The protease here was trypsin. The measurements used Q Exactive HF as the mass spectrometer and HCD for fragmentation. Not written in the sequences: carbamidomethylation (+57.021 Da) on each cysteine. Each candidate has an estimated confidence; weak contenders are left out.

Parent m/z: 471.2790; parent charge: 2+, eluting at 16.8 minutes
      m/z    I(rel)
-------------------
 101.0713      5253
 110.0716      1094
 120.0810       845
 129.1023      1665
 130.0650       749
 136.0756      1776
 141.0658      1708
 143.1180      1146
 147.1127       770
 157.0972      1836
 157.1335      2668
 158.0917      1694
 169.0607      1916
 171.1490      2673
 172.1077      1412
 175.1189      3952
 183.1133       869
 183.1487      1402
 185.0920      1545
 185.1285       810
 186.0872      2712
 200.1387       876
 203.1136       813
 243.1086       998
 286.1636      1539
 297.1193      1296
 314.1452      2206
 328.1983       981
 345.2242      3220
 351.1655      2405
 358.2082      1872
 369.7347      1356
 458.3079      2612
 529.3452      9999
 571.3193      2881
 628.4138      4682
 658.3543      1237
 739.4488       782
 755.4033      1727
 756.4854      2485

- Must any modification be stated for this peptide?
  No, there is none to report.

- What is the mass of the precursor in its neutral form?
  940.543 Da [(m/z − 1.00728) × 2].

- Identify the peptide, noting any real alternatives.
  ANQVAIGIR
How sure: 99%
Lower-ranked matches: none

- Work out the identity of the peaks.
  101.0713: Imm-Q
157.1335: AI-CO internal
158.0917: a2
169.0607: b2-NH3
175.1189: y1
185.1285: AI internal
186.0872: b2
243.1086: NQ internal
297.1193: b3-NH3
314.1452: b3
328.1983: y3-NH3
345.2242: y3
458.3079: y4
529.3452: y5
628.4138: y6
739.4488: y7-NH3

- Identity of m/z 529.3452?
  m/z 529.3452 corresponds to y5, i.e. the last 5 residues (AIGIR), charge 1+.

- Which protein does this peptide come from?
  Scinderin (PAL_GLEAN10021783, L5KNQ4), residues 190 to 198.

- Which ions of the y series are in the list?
  y1, y3, y4, y5 and y6.

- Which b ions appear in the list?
  b2 and b3.